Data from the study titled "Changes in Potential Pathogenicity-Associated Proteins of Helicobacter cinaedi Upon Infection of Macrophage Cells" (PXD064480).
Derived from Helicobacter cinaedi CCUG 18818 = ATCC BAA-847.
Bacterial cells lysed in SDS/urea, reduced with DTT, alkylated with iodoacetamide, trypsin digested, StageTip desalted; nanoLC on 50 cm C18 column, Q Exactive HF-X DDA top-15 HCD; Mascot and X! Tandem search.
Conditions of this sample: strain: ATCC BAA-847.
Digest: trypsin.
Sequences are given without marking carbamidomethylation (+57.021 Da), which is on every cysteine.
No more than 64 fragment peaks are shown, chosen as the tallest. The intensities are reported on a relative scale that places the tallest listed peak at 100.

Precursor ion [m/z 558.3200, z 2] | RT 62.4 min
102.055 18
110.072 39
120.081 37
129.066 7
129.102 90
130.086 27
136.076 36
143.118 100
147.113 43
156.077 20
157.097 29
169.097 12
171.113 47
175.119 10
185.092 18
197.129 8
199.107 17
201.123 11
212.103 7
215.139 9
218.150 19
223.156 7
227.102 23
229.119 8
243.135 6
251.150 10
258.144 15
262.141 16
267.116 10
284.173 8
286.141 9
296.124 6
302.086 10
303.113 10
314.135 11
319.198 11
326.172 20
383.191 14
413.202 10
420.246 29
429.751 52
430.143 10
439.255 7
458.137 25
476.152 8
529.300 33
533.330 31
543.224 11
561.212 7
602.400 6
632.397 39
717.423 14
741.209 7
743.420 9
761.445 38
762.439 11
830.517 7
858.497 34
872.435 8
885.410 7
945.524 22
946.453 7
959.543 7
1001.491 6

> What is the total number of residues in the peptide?
Residue count: 11.

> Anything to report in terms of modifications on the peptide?
No modification to report.

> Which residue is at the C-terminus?
Lysine, symbol K.

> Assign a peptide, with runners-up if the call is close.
{"GISPEVITTAK": 0.99}

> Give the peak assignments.
102.055 -> imm(E) | 129.102 -> y1-H2O | 130.086 -> y1-NH3 | 143.118 -> a2 | 147.113 -> y1 | 157.097 -> int SP-CO | 171.113 -> b2 | 185.092 -> int SP | 197.129 -> int IT-H2O | 199.107 -> int PE-CO | 201.123 -> y2-NH3 | 215.139 -> int IT | 218.150 -> y2 | 227.102 -> int PE | 229.119 -> int EV | 258.144 -> b3 | 296.124 -> int SPE-H2O | 314.135 -> int SPE | 319.198 -> y3 | 326.172 -> int PEV | 413.202 -> int SPEV | 420.246 -> y4 | 429.751 -> y8^2+ | 439.255 -> int PEVI | 533.330 -> y5 | 632.397 -> y6 | 761.445 -> y7 | 858.497 -> y8 | 945.524 -> y9